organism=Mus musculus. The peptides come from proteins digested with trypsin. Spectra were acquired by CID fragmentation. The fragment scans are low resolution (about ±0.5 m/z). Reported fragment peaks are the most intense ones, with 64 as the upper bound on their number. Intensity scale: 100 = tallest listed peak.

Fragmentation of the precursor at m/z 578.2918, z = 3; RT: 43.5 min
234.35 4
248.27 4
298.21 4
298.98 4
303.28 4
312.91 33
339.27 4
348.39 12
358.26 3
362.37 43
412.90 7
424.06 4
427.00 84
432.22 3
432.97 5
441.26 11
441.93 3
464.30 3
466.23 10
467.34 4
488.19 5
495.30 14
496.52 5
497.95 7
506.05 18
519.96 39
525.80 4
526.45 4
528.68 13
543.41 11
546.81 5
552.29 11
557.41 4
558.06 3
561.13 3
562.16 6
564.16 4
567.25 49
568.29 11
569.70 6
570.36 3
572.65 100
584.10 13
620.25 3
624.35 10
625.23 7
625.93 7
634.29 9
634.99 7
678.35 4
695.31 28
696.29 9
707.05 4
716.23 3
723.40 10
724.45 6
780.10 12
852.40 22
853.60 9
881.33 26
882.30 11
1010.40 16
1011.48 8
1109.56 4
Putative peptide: [TMT6plex]-QHEVEWQTYQR [99%]
Chemical formula: C74[13C]4H114N21[15N]O23; Error: +0.2 ppm; Bond coverage: 10 of 10; Neutral mass: 1731.854 Da
Explained peaks:
303.28 → y2
466.23 → y3
567.25 → y4
695.31 → y5
348.39 → y5^2
881.33 → y6
441.26 → y6^2
1010.40 → y7
506.05 → y7^2
1109.56 → y8
358.26 → b1
495.30 → b2
248.27 → b2^2
624.35 → b3
312.91 → b3^2
723.40 → b4
362.37 → b4^2
852.40 → b5
427.00 → b5^2
519.96 → b6^2
584.10 → b7^2
634.29 → b8^2
780.10 → b10^2
432.22 → y6-H2O^2
572.65 → p-H2O^3
568.29 → y4 isotope
696.29 → y5 isotope
724.45 → b4 isotope
882.30 → y6 isotope
1011.48 → y7 isotope